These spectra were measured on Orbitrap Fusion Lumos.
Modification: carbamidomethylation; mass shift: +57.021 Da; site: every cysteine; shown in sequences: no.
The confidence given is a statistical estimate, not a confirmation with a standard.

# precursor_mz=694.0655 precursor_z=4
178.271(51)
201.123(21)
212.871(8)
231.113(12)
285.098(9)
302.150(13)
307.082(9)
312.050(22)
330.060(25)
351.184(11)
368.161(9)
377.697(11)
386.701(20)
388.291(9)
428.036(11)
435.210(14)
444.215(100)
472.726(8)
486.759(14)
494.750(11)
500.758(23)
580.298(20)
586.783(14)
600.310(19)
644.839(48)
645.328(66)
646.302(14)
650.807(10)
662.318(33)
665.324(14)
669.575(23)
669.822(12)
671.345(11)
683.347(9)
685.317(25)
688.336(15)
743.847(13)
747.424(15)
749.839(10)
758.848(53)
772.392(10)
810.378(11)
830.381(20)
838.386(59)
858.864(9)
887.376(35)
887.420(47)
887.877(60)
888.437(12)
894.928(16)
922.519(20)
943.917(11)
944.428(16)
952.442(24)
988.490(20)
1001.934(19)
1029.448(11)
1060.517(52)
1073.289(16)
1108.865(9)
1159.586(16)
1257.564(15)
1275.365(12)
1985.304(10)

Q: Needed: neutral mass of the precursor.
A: With 1.00728 as the proton mass, (m/z − 1.00728) × 4 = 2772.233 Da.

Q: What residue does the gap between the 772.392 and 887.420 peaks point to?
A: Peak-to-peak difference 115.028; matches aspartate (D), residue mass 115.027.

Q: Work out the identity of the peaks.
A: 388.291 y3 +LKK, 747.424 y6 +TEE, 1029.448 y8 +S[+79.9663]D, 1257.564 y10 +VE, 858.864 y14++, 887.376 y15++ +G, 943.917 y16++ +I, 600.310 b5, 351.184 b6++ +T, 772.392 b7 +A, 386.701 b7++, 887.420 b8 +D, 444.215 b8++, 500.758 b9++ +I, 586.783 b11++ +GD, 650.807 b12++ +Q, 758.848 b14++ +SE, 1060.517 y9-H3PO4, 1159.586 y10-H3PO4, 580.298 y10-H3PO4++, 688.336 y12-H3PO4++, 838.386 y15-H3PO4++, 894.928 y16-H3PO4++, 952.442 y17-H3PO4++, 683.347 b6-H2O, 377.697 b7-H2O++, 435.210 b8-H2O++, 685.317 b13-H2O++, 749.839 b14-H2O++, 669.575 precursor-H3PO4++++, 669.822 precursor-H3PO4++++ isotope, 887.877 y15++ isotope, 888.437 b8 isotope, 944.428 y16++ isotope

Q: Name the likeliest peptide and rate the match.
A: KRDAETADIGDQSEVES[+79.9663]DTEELKK - high

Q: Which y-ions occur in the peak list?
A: y3, y6, y8, y10, y14, y15 and y16.

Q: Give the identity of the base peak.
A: m/z: 444.215 | Ion: b8++ | Description: the first 8 residues (KRDAETAD), charge 2+

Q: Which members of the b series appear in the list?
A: b5, b6, b7, b8, b9, b11, b12 and b14.

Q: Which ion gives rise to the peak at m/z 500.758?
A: Peak at m/z 500.758, assigned b9++: the first 9 residues (KRDAETADI), charge 2+.